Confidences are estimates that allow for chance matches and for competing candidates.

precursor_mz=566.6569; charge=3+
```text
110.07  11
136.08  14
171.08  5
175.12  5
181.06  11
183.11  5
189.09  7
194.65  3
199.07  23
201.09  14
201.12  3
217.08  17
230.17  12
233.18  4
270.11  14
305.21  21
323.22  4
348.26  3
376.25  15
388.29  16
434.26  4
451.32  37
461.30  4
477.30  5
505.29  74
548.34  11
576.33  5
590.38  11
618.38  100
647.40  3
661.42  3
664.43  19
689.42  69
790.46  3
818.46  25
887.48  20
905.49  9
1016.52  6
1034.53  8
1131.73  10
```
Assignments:
* 451.32 = y(1) +K(tmtpro)
* 664.43 = y(3) +VN
* 376.25 = b(1) +(tmtpro)-A
* 505.29 = b(2) +E
* 618.38 = b(3) +I
* 689.42 = b(4) +A
* 818.46 = b(5) +E
* 905.49 = b(6) +S
* 1034.53 = b(7) +Q(deam)
* 548.34 = y(2)-NH3
* 647.40 = y(3)-NH3
* 887.48 = b(6)-H2O
* 1016.52 = b(7)-H2O
* 348.26 = a(1)
* 477.30 = a(2)
* 590.38 = a(3)
* 661.42 = a(4)
* 790.46 = a(5)
* 189.09 = int ES-CO
* 199.07 = int ES-H2O
* 201.09 = int AE
* 217.08 = int ES
* 305.21 = cleaved tag
Peptide candidates:
1. (tmtpro)-AEIAESQ(deam)VNK(tmtpro): 99%
PTMs: a TMTpro tag on the N-terminus, deamidation on Q7 and a TMTpro tag on K10 | Chemical formula: C61[13C]14H126N14[15N]4O25 | Matched intensity: 79% | Bonds covered: 8 of 9 | Source protein: Myosin heavy chain, cardiac muscle isoform isoform X3 (LOC103050634, A0A9F2QWV4) | Residues: 2000-2009 | Taxon: Python bivittatus

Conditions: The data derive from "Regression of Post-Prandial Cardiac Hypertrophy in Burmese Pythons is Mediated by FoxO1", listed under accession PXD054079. Sample source (organism): Python bivittatus. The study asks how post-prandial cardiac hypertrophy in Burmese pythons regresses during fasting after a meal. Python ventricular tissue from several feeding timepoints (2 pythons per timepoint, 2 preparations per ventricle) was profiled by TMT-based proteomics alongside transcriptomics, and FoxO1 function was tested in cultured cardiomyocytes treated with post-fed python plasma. Conditions of this sample: material: heart ventricle tissue; mixed: pooled feeding timepoints (TMT multiplex). Cleaved with trypsin. Which instrument? Q Exactive HF-X. Charge deconvolution was applied to those fragments whose charge was readable.